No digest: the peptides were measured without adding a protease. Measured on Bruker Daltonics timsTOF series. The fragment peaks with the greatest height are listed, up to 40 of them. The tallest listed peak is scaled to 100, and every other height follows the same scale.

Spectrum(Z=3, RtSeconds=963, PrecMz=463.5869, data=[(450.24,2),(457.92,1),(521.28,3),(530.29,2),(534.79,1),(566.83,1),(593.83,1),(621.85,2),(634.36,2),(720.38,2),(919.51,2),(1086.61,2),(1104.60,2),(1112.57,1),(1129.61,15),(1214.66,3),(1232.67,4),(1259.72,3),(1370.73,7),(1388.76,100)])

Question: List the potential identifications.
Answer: EIARERLAFQR - probable, 90%

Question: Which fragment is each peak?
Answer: 450.24 [y(3)]; 521.28 [y(4)]; 634.36 [y(5)]; 919.51 [y(7)]; 1259.72 [y(10)]; 1086.61 [b(9)]; 1214.66 [b(10)]; 1129.61 [y(9)-NH3]; 621.85 [y(10)-NH3++]; 457.92 [parent-NH3+++]; 1388.76 [parent]